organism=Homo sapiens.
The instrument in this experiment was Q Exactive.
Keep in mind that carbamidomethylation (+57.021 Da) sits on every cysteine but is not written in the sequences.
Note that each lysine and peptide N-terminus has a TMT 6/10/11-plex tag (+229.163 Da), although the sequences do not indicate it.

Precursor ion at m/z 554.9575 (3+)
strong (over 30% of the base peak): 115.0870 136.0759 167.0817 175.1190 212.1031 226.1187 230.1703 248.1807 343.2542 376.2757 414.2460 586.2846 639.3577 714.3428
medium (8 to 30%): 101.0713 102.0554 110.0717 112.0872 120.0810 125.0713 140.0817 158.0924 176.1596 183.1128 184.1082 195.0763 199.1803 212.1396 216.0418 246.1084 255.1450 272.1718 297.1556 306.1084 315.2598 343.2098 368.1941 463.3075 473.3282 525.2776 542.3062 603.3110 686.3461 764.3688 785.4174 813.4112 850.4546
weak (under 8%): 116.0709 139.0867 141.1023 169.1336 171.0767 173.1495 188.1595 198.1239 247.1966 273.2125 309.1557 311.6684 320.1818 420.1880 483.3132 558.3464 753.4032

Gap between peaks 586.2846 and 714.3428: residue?
The difference is 128.0582, which corresponds to glutamine (Q), residue mass 128.0586.

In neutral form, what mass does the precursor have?
Computed: 1661.851 Da. Method: (m/z − 1.00728) × 3.

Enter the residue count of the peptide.
Residue count: 12.

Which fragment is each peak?
ion	m/z
y1 +R	175.1190
y2 +P	272.1718
y3 +A	343.2098
y4 +A	414.2460
y5 +Q	542.3062
y6 +P	639.3577
y6^2	320.1818
y7 +N	753.4032
y8 +P	850.4546
b1 +L	343.2542
b2 +Y[Phospho]	586.2846
b3 +Q	714.3428
b4 +V	813.4112
y1-17	158.0924
y2-17	255.1450
y5-17	525.2776
y6-17^2	311.6684
a1	315.2598
a3	686.3461
a4	785.4174
int PN-28	184.1082
int PQ-28	198.1239
int PN	212.1031
int PQ	226.1187
int PQA	297.1556
int PNP	309.1557
int PQAA	368.1941
immonium Q	101.0713
immonium R-17	112.0872
immonium Y	136.0759
immonium Y(ph)	216.0418
whole tag	230.1703

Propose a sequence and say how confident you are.
#1 LY[Phospho]QVPNPQAAPR	0.99

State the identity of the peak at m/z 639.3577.
The peak at m/z 639.3577 is assigned to y6, which represents the last 6 residues (PQAAPR), charge 1+.